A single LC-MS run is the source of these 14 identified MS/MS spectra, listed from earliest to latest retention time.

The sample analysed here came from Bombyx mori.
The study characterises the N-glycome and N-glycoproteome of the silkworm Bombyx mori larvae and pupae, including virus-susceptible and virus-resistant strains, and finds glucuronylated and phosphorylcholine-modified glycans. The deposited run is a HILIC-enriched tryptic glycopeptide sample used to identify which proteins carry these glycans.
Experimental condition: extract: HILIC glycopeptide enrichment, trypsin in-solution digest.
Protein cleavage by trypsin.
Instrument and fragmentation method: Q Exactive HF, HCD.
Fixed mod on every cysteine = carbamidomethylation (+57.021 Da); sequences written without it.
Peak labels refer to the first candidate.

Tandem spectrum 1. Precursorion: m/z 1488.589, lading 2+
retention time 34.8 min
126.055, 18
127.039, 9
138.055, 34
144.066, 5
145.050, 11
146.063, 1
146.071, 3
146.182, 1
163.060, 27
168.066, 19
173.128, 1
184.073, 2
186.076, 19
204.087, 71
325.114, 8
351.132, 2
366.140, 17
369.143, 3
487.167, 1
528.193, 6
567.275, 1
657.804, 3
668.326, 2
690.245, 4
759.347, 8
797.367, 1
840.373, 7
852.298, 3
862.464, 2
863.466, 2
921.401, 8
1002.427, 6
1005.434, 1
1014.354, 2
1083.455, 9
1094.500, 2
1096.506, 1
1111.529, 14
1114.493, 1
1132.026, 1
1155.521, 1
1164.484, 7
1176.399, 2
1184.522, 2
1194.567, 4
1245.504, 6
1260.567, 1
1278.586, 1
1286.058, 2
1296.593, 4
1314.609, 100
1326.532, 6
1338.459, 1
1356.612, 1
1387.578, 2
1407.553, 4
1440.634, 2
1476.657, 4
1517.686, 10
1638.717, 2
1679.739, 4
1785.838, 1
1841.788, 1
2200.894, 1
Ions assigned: y4 = 567.28, y5 +T = 668.33, y6 +E = 797.37, a2 = 173.13, ox HexNAc fragment = 138.06, ox HexNAc fragment = 144.07, ox HexNAc-2H2O = 168.07, ox HexNAc-H2O = 186.08, ox HexNAc = 204.09, ox HexHexNAc = 366.14, ox Hex2HexNAc = 528.19, Y1^2 = 657.80, Y2^2 = 759.35, Y3^2 = 840.37, Y4^2 = 921.40, Y5^2 = 1002.43, Y0 = 1111.53, Y1 = 1314.61, Y2 = 1517.69, Y3 = 1679.74, Y4 = 1841.79
Rank 1: SIN[+1864.6342]ETQEYK (strong)
PTMs: an N-glycan of composition HexNAc2Hex9 on N3 | Theoretical neutral mass: 2975.1535 Da | Bond coverage: 3 of 8 | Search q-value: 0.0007

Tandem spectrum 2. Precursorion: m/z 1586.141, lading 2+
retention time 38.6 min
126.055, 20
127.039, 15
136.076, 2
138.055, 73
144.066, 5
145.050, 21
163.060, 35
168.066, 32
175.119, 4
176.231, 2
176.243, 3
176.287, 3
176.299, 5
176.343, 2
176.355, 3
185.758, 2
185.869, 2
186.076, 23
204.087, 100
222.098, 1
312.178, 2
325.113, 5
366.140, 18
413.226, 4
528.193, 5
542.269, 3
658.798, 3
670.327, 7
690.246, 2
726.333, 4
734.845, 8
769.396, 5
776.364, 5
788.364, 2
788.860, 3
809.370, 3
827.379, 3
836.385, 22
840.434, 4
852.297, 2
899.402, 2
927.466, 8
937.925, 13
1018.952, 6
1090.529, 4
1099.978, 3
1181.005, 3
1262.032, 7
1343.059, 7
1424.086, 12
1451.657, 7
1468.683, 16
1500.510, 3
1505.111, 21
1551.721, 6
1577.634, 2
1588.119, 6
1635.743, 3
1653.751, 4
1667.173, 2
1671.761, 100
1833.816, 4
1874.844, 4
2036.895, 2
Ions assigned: y1 +R = 175.12, y2 +H = 312.18, y3 +T = 413.23, y4 +E = 542.27, y5 +Q = 670.33, y6 +V = 769.40, y7 +A = 840.43, y8 +S = 927.47, y9 +Y = 1090.53, ox HexNAc fragment = 138.06, ox HexNAc fragment = 144.07, ox HexNAc-2H2O = 168.07, ox HexNAc-H2O = 186.08, ox HexNAc = 204.09, ox HexHexNAc = 366.14, ox Hex2HexNAc = 528.19, Y0^2 = 734.85, Y1^2 = 836.39, Y2^2 = 937.93, Y3^2 = 1018.95, Y4^2 = 1099.98, Y5^2 = 1181.01, Y0 = 1468.68, Y1 = 1671.76, Y2 = 1874.84, Y3 = 2036.90, imm Y = 136.08
Rank 1: YTN[+1702.5813]YSAVQETHR (strong)
PTMs: an N-glycan of composition HexNAc2Hex8 on N3 | Theoretical neutral mass: 3170.2556 Da | Bond coverage: 9 of 11 | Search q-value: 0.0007

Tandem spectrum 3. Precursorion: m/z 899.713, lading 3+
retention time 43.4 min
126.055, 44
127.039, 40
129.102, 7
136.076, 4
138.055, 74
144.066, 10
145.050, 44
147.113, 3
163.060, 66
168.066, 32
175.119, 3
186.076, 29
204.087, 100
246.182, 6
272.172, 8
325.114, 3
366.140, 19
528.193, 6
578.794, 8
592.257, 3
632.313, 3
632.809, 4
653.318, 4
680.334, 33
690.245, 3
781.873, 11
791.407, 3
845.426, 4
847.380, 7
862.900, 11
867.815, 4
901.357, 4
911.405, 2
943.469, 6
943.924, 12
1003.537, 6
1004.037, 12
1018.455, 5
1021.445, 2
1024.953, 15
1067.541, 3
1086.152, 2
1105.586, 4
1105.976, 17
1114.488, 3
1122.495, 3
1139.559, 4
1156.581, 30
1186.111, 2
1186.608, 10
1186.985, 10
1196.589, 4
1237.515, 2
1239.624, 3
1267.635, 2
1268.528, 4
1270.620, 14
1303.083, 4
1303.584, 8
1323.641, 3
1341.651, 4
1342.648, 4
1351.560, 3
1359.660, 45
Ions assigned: y1 +K = 147.11, y2 +V = 246.18, y8 = 943.47, b8 = 911.41, y1-H2O = 129.10, ox HexNAc fragment = 138.06, ox HexNAc fragment = 144.07, ox HexNAc-2H2O = 168.07, ox HexNAc-H2O = 186.08, ox HexNAc = 204.09, ox HexHexNAc = 366.14, ox Hex2HexNAc = 528.19, Y0^2 = 578.79, Y1^2 = 680.33, Y2^2 = 781.87, Y3^2 = 862.90, Y4^2 = 943.92, Y5^2 = 1024.95, Y0 = 1156.58, Y1 = 1359.66
Rank 1: N[+1540.5285]VTMNHVDVK (strong)
PTMs: an N-glycan of composition HexNAc2Hex7 on N1 | Theoretical neutral mass: 2696.0992 Da | Bond coverage: 3 of 9 | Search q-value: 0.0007

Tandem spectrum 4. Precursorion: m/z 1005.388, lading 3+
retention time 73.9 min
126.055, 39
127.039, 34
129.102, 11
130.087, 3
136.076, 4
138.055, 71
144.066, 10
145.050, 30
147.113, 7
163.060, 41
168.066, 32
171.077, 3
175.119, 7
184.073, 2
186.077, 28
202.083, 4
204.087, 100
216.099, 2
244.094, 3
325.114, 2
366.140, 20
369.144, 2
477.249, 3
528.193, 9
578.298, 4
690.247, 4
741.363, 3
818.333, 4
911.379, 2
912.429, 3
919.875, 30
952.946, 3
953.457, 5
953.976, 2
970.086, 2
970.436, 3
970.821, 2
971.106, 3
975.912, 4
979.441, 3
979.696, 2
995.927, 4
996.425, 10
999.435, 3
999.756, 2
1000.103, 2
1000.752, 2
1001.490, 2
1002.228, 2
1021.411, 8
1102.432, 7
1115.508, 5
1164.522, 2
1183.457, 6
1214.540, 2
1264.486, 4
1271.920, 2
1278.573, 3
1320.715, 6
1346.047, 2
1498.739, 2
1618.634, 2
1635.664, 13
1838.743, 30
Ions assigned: y1 +K = 147.11, y4 +CGL = 477.25, y5 +T = 578.30, y6 +Y = 741.36, y8 +GN = 912.43, b2 +SN = 202.08, y1-H2O = 129.10, y1-NH3 = 130.09, b2-H2O = 184.07, ox HexNAc fragment = 138.06, ox HexNAc fragment = 144.07, ox HexNAc-2H2O = 168.07, ox HexNAc-H2O = 186.08, ox HexNAc = 204.09, ox HexHexNAc = 366.14, ox Hex2HexNAc = 528.19, Y0^2 = 818.33, Y1^2 = 919.88, Y2^2 = 1021.41, Y3^2 = 1102.43, Y4^2 = 1183.46, Y5^2 = 1264.49, Y0 = 1635.66, Y1 = 1838.74, internal NE-CO = 216.10, internal NE = 244.09, imm Y = 136.08
Rank 1: SNEDDYGN[+1378.4757]YTCGLK (strong)
PTMs: an N-glycan of composition HexNAc2Hex6 on N8 | Theoretical neutral mass: 3013.1276 Da | Bond coverage: 6 of 13 | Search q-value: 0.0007

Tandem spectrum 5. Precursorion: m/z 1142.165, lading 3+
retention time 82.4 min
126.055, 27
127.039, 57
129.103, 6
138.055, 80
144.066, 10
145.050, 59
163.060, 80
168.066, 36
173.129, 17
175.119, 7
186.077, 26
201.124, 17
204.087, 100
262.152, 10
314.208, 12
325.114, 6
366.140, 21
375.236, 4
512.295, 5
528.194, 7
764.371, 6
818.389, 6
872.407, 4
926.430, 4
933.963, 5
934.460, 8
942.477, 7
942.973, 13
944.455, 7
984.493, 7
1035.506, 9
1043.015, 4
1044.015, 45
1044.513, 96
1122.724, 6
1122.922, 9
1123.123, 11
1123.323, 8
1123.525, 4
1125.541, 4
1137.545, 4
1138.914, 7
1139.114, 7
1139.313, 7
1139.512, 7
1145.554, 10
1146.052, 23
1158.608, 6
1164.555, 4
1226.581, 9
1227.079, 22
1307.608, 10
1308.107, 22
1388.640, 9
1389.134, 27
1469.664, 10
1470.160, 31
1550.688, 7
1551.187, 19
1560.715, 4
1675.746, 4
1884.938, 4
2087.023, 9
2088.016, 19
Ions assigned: y1 +R = 175.12, y2 +S = 262.15, y3 +I = 375.24, y4 +H = 512.30, b2 +TV = 201.12, b3 +I = 314.21, a2 = 173.13, ox HexNAc fragment = 138.06, ox HexNAc fragment = 144.07, ox HexNAc-2H2O = 168.07, ox HexNAc-H2O = 186.08, ox HexNAc = 204.09, ox HexHexNAc = 366.14, ox Hex2HexNAc = 528.19, Y0^2 = 942.48, Y1^2 = 1044.02, Y2^2 = 1145.55, Y3^2 = 1226.58, Y4^2 = 1307.61, Y5^2 = 1388.64, Y1 = 2087.02, Y0^2 iso1 = 942.97, Y1^2 iso1 = 1044.51, Y2^2 iso1 = 1146.05, Y3^2 iso1 = 1227.08, Y4^2 iso1 = 1308.11, Y5^2 iso1 = 1389.13, Y1 iso1 = 2088.02
Rank 1: TVIVDNNTWNNTHISR with an N-glycan of composition HexNAc2Hex7 (+1540.529 Da); the site is not settled (strong)

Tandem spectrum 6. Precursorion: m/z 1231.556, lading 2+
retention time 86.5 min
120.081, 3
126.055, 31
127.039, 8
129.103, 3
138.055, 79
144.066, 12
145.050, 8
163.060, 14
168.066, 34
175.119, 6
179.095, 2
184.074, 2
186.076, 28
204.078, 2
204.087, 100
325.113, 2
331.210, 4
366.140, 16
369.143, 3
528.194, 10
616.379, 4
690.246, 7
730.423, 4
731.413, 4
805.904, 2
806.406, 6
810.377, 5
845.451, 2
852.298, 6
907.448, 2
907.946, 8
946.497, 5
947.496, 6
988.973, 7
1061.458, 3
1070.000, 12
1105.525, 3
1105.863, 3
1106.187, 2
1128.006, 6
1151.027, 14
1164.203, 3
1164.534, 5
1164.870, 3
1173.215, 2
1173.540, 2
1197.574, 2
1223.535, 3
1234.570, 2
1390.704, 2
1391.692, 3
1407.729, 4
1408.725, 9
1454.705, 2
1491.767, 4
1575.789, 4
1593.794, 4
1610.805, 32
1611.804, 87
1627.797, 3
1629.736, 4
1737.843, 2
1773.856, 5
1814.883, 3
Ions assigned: y1 +R = 175.12, y3 +GV = 331.21, y6 +SVV = 616.38, y7 +N = 730.42, y8 +D = 845.45, y9 +T = 946.50, ox HexNAc fragment = 138.06, ox HexNAc fragment = 144.07, ox HexNAc-2H2O = 168.07, ox HexNAc-H2O = 186.08, ox HexNAc = 204.09, ox HexHexNAc = 366.14, ox Hex2HexNAc = 528.19, Y1^2 = 805.90, Y2^2 = 907.45, Y0 = 1407.73, Y1 = 1610.81, imm F = 120.08, y9 iso1 = 947.50
Rank 1: FSN[+1054.3700]ITDNSVVGVR (strong)
PTMs: an N-glycan of composition HexNAc2Hex4 on N3 | Theoretical neutral mass: 2461.0854 Da | Bond coverage: 6 of 12 | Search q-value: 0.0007

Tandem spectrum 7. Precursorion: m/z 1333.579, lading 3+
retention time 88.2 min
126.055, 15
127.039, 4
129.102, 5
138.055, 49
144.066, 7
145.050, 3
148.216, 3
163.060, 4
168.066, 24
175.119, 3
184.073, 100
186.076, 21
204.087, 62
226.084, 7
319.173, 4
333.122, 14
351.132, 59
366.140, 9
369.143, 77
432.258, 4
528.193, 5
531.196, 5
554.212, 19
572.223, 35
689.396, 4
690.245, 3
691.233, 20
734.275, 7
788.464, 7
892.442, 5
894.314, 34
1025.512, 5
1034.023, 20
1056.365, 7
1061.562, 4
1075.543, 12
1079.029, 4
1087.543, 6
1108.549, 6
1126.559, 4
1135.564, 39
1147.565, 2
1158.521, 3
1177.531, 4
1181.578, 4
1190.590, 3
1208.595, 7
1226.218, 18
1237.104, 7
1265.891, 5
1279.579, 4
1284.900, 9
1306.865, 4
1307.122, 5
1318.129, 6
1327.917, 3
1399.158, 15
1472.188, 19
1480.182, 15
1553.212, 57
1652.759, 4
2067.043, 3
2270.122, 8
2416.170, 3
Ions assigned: y1 +R = 175.12, y3 +GS = 319.17, y4 +L = 432.26, y7 +SAV = 689.40, y8 +V = 788.46, y11 +GTD = 1061.56, b7 = 892.44, b11 = 1279.58, ox HexNAc fragment = 138.06, ox HexNAc fragment = 144.07, ox HexNAc-2H2O = 168.07, ox HexNAc-H2O = 186.08, ox HexNAc = 204.09, ox HexHexNAc = 366.14, ox Hex2HexNAc = 528.19, Y0^2 = 1034.02, Y1^2 = 1135.56, Y1+Fuc^2 = 1208.60, Y2^2 = 1237.10, Y3^2 = 1318.13, Y4^2 = 1399.16, Y5^2 = 1480.18, Y0 = 2067.04, Y1 = 2270.12, Y1+Fuc = 2416.17
Rank 1: YKKDELDN[+1930.6923]GTDVSAVLGSR selected as M+1 (strong)
PTMs: an N-glycan of composition HexNAc4Hex6Fuc1 on N8 | Theoretical neutral mass: 3996.7204 Da | Bond coverage: 7 of 18 | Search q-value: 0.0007

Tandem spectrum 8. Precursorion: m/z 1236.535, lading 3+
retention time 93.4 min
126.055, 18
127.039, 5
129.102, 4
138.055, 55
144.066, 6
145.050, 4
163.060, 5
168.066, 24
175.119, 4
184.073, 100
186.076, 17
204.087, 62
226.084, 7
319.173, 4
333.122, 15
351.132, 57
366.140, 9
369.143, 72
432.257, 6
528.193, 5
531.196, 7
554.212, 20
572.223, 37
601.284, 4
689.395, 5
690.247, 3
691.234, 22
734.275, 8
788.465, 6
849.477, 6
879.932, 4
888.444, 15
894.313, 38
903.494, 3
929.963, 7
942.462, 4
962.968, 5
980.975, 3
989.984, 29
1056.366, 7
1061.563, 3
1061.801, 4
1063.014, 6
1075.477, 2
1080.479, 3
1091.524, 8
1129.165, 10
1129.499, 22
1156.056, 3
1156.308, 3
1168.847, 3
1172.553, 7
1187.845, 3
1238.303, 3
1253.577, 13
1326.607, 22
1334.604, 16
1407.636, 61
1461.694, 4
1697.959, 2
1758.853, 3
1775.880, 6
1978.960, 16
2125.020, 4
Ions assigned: y1 +R = 175.12, y3 +GS = 319.17, y4 +L = 432.26, y7 +SAV = 689.40, y8 +V = 788.47, y9 +D = 903.49, y11 +GT = 1061.56, b5 = 601.28, ox HexNAc fragment = 138.06, ox HexNAc fragment = 144.07, ox HexNAc-2H2O = 168.07, ox HexNAc-H2O = 186.08, ox HexNAc = 204.09, ox HexHexNAc = 366.14, ox Hex2HexNAc = 528.19, Y0^2 = 888.44, Y1^2 = 989.98, Y1+Fuc^2 = 1063.01, Y2^2 = 1091.52, Y3^2 = 1172.55, Y4^2 = 1253.58, Y5^2 = 1334.60, Y0 = 1775.88, Y1 = 1978.96, Y1+Fuc = 2125.02
Rank 1: KDELDN[+1930.6923]GTDVSAVLGSR selected as M+1 (strong)
PTMs: an N-glycan of composition HexNAc4Hex6Fuc1 on N6 | Theoretical neutral mass: 3705.5621 Da | Bond coverage: 8 of 16 | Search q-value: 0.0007

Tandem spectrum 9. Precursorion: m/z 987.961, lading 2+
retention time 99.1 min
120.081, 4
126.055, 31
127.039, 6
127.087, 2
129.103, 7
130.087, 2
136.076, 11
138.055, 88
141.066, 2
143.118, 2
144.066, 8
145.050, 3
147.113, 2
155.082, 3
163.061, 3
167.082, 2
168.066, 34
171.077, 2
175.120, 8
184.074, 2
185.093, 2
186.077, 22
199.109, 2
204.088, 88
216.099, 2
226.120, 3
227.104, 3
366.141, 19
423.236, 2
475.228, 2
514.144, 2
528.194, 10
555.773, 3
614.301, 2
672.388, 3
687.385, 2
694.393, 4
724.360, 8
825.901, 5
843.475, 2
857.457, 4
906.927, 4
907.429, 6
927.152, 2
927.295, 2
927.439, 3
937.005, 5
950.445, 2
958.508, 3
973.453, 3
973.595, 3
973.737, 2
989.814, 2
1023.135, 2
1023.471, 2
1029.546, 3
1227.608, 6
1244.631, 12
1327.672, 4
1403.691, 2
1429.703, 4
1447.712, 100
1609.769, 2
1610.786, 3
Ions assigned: y1 +R = 175.12, y3 +TF = 423.24, y6 +SAL = 694.39, y7 +Y = 857.46, y8 +T = 958.51, y9 +A = 1029.55, b2 +TN = 216.10, ox HexNAc fragment = 138.06, ox HexNAc fragment = 144.07, ox HexNAc-2H2O = 168.07, ox HexNAc-H2O = 186.08, ox HexNAc = 204.09, ox HexHexNAc = 366.14, ox Hex2HexNAc = 528.19, Y1^2 = 724.36, Y2^2 = 825.90, Y3^2 = 906.93, Y0 = 1244.63, Y1 = 1447.71, imm F = 120.08, imm Y = 136.08, Y3^2 iso1 = 907.43
Rank 1: TNATYSALTFR with an N-glycan of about 730 Da, composition not settled (strong)

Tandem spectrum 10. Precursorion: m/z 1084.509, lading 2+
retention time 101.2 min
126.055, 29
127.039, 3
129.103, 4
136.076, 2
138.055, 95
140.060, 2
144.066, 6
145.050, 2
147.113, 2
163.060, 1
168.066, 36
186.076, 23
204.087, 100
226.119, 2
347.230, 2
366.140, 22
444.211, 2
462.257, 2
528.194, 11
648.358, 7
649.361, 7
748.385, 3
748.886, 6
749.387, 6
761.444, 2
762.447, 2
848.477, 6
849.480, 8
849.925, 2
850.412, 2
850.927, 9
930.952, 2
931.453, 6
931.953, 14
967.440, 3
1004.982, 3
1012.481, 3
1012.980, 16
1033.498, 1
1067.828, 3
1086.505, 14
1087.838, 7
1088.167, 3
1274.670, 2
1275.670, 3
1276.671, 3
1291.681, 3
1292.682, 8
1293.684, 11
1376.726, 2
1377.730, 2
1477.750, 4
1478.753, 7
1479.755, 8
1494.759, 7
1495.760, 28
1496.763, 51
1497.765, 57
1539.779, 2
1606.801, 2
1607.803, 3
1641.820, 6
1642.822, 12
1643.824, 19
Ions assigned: y1 +K = 147.11, y3 +SL = 347.23, y4 +D = 462.26, y6 +SV = 648.36, y7 +I = 761.44, y8 +S = 848.48, b4 = 444.21, y1-H2O = 129.10, ox HexNAc fragment = 138.06, ox HexNAc fragment = 144.07, ox HexNAc-2H2O = 168.07, ox HexNAc-H2O = 186.08, ox HexNAc = 204.09, ox HexHexNAc = 366.14, ox Hex2HexNAc = 528.19, Y0 = 1291.68, Y1 = 1494.76
Rank 1: ESN[+876.3223]ISISVDSLK (strong)
PTMs: an N-glycan of composition HexNAc2Hex2Fuc1 on N3 | Theoretical neutral mass: 2166.9890 Da | Bond coverage: 6 of 11 | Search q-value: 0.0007

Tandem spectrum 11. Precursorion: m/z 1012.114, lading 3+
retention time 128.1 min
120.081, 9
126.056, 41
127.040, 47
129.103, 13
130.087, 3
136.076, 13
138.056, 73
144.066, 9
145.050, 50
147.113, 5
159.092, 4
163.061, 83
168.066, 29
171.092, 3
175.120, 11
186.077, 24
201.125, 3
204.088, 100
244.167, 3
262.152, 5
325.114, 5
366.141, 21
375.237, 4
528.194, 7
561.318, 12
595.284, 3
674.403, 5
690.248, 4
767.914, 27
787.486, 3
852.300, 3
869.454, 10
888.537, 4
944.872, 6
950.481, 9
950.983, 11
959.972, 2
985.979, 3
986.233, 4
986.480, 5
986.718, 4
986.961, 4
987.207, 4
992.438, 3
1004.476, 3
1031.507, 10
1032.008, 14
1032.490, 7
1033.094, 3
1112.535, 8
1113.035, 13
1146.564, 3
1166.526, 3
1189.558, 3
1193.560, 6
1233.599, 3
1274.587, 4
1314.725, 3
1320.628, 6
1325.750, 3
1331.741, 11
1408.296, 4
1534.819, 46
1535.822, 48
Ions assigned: y1 +R = 175.12, y2 +S = 262.15, y3 +I = 375.24, y4 +W = 561.32, y5 +I = 674.40, y6 +L = 787.49, y7 +T = 888.54, b2 +LS = 201.13, ox HexNAc fragment = 138.06, ox HexNAc fragment = 144.07, ox HexNAc-2H2O = 168.07, ox HexNAc-H2O = 186.08, ox HexNAc = 204.09, ox HexHexNAc = 366.14, ox Hex2HexNAc = 528.19, Y1^2 = 767.91, Y2^2 = 869.45, Y3^2 = 950.48, Y4^2 = 1031.51, Y5^2 = 1112.54, Y0 = 1331.74, Y1 = 1534.82, imm W = 159.09, Y3^2 iso1 = 950.98, Y4^2 iso1 = 1032.01, Y5^2 iso1 = 1113.04, Y1 iso1 = 1535.82
Rank 1: LSN[+1702.5813]ETLIWISR (strong)
PTMs: an N-glycan of composition HexNAc2Hex8 on N3 | Theoretical neutral mass: 3033.3058 Da | Bond coverage: 8 of 10 | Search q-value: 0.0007

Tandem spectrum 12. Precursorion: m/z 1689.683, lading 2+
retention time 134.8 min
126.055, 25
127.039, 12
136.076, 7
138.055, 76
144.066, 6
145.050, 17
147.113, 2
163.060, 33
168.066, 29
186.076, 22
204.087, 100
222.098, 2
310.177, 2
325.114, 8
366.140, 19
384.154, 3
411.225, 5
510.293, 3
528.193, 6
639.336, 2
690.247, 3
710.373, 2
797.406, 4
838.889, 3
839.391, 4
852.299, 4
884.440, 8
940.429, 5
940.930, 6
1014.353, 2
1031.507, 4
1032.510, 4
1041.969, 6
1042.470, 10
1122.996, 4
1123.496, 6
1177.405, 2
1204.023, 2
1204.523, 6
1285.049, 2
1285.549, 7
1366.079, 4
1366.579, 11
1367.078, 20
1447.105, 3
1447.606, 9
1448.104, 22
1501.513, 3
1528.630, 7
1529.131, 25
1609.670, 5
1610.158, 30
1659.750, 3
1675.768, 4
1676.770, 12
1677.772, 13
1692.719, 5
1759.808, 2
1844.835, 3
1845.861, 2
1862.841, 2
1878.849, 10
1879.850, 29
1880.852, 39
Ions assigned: y1 +K = 147.11, y2 +Y = 310.18, y3 +T = 411.23, y4 +V = 510.29, y5 +E = 639.34, y6 +A = 710.37, y7 +S = 797.41, y8 +S = 884.44, y9 +F = 1031.51, b3 +YGY = 384.15, ox HexNAc fragment = 138.06, ox HexNAc fragment = 144.07, ox HexNAc-2H2O = 168.07, ox HexNAc-H2O = 186.08, ox HexNAc = 204.09, ox HexHexNAc = 366.14, ox Hex2HexNAc = 528.19, Y0 = 1675.77, Y1 = 1878.85, imm Y = 136.08, y9 iso1 = 1032.51
Rank 1: YGYFN[+1702.5813]FSSAEVTYK (strong)
PTMs: an N-glycan of composition HexNAc2Hex8 on N5 | Theoretical neutral mass: 3377.3379 Da | Bond coverage: 10 of 13 | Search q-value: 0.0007

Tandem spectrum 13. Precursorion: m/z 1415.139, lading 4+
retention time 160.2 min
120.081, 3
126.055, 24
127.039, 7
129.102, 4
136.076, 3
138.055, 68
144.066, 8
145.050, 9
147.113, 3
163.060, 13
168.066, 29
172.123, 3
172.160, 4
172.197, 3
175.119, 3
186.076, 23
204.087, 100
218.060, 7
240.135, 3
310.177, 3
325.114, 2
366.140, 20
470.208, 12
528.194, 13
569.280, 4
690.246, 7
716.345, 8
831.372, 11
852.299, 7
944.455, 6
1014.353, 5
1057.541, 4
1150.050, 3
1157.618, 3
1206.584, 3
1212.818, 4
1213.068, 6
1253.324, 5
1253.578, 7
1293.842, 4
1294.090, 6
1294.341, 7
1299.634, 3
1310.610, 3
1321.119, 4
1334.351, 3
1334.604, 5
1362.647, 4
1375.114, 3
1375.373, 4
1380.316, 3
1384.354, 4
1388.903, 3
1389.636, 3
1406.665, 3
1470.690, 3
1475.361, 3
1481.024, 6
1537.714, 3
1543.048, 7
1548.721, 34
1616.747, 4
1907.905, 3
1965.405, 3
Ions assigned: y1 +K = 147.11, y2 +Y = 310.18, y3 +C = 470.21, y4 +V = 569.28, y5 +F = 716.35, y6 +D = 831.37, y7 +I = 944.46, y8 +L = 1057.54, y10 +NQ = 1299.63, b2 +GC = 218.06, b11 = 1157.62, b21^2 = 1150.05, b22^2 +I = 1206.58, b24^2 +ND = 1321.12, y1-H2O = 129.10, y12-NH3 = 1470.69, ox HexNAc fragment = 138.06, ox HexNAc fragment = 144.07, ox HexNAc-2H2O = 168.07, ox HexNAc-H2O = 186.08, ox HexNAc = 204.09, ox HexHexNAc = 366.14, ox Hex2HexNAc = 528.19, Y0^3 = 1481.02, Y1^3 = 1548.72, imm F = 120.08, imm Y = 136.08
Rank 1: GCISSVLQGVRPCVGNEYANHINDAQN[+1216.4229]STNQLIDFVCYK (strong)
PTMs: an N-glycan of composition HexNAc2Hex5 on N27 | Theoretical neutral mass: 5656.4914 Da | Bond coverage: 14 of 38 | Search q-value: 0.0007

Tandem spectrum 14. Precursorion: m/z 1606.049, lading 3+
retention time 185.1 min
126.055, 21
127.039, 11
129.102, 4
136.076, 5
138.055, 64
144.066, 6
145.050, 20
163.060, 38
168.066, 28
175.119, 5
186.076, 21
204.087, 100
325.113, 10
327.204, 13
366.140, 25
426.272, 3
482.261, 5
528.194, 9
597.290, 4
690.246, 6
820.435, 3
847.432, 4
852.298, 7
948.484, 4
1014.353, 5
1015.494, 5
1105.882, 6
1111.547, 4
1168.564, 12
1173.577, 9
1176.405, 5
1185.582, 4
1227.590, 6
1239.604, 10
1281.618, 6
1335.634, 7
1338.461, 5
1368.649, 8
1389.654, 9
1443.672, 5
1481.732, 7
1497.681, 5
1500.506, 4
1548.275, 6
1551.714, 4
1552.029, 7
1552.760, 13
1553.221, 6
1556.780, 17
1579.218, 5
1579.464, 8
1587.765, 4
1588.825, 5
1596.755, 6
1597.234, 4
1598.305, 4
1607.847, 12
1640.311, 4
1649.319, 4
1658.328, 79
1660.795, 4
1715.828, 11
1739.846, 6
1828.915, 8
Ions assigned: y4 = 482.26, y5 +D = 597.29, y7 +HI = 847.43, y8 +T = 948.48, y9 +Y = 1111.55, y10 +G = 1168.56, y11 +A = 1239.60, y12 +E = 1368.65, y13 +L = 1481.73, y14 +A = 1552.76, y15 +Y = 1715.83, y16 +I = 1828.92, b3 +VVQ = 327.20, b4 +V = 426.27, b11 = 1185.58, y1-H2O = 129.10, y22-H2O^2 = 1227.59, y24-NH3^2 = 1335.63, ox HexNAc fragment = 138.06, ox HexNAc fragment = 144.07, ox HexNAc-2H2O = 168.07, ox HexNAc-H2O = 186.08, ox HexNAc = 204.09, ox HexHexNAc = 366.14, ox Hex2HexNAc = 528.19, Y1^3 = 1105.88, Y2^3 = 1173.58, Y4^3 = 1281.62, Y0^2 = 1556.78, Y1^2 = 1658.33, imm Y = 136.08
Rank 1: VVQVTN[+1702.5813]DTEQAVIYALEAGYTHIDTAYK selected as M+1 (strong)
PTMs: an N-glycan of composition HexNAc2Hex8 on N6 | Theoretical neutral mass: 4814.1214 Da | Bond coverage: 15 of 27 | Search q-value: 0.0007